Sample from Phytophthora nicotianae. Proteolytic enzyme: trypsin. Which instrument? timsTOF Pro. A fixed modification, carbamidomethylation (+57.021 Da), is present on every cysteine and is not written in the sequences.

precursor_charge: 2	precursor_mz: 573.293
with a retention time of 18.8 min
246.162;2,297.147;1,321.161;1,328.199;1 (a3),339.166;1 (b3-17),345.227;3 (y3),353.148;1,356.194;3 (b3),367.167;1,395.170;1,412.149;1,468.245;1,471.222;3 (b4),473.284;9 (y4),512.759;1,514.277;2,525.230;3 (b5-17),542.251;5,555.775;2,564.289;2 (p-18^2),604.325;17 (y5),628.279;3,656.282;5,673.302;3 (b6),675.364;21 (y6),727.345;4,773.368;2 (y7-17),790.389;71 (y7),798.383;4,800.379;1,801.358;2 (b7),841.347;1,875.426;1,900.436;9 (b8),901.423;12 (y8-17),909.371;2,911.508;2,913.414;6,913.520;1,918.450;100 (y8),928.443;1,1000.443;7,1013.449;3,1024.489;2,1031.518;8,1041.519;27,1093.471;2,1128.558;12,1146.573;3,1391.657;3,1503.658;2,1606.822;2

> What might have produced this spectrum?
NLQDAMQVAR
Confidence in the match: 99%
Probably co-isolated: FSDAVCFSSK (2+, m/z 574.26): 468.245: y4, 628.279: y5, 727.345: y6, 798.383: y7, 913.414: y8, 1000.443: y9